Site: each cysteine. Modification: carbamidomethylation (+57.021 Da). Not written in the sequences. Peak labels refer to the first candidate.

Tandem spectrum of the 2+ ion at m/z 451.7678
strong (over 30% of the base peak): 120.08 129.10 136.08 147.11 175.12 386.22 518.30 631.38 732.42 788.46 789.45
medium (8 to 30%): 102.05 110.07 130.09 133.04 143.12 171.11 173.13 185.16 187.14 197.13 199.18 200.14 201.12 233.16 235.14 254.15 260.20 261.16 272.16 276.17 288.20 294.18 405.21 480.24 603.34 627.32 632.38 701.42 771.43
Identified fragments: 175.12 y(1)+, 276.17 y(2)+, 405.21 y(3)+, 518.30 y(4)+, 631.38 y(5)+, 732.42 y(6)+, 789.45 y(7)+, 171.11 b(2)+, 272.16 b(3)+, 771.43 y(7)-H2O+, 386.22 y(7)-H2O++, 254.15 b(3)-H2O+, 143.12 a(2)+, 102.05 E immonium
Assignment: IGTLLETR 0.99
Mods: none
Monoisotopic mass: 901.5233 Da
Precursor error: -2.5 ppm
Bonds covered: 7 of 7
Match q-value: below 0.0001
Measured neutral mass: 901.521 Da

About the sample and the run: organism=Cricetulus griseus. The sample: strain: CHO-K1 (monoclonal antibody producing); material: cells; medium: SFM-II; treatment: 37 °C (no shift). The peptides result from digestion with trypsin. Fragment spectra were generated by HCD and measured on Orbitrap Eclipse.